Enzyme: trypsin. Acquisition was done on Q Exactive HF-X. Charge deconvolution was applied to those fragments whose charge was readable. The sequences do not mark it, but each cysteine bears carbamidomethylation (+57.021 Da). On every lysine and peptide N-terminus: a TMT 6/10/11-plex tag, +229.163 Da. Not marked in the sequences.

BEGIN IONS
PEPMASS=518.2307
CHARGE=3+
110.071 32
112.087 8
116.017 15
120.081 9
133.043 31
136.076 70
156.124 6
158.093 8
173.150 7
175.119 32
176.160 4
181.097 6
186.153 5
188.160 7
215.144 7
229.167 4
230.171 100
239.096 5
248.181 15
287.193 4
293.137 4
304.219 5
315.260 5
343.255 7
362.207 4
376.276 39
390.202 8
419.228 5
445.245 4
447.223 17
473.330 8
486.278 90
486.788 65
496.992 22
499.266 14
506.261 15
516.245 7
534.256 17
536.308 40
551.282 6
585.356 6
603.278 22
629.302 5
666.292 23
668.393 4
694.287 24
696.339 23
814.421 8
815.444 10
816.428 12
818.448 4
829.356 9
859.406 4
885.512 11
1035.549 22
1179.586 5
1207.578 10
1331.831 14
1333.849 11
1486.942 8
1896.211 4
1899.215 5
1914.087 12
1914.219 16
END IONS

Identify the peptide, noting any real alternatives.
GCSCYCCK - high

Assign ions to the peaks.
376.28,y1
536.31,y2
696.34,y3
859.41,y4
287.19,b1
447.22,b2
534.26,b3
694.29,b4
516.25,b3-18
419.23,a2
506.26,a3
666.29,a4
133.04,imm(C(cam))
136.08,imm(Y)
230.17,intact tag

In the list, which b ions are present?
b1, b2, b3 and b4.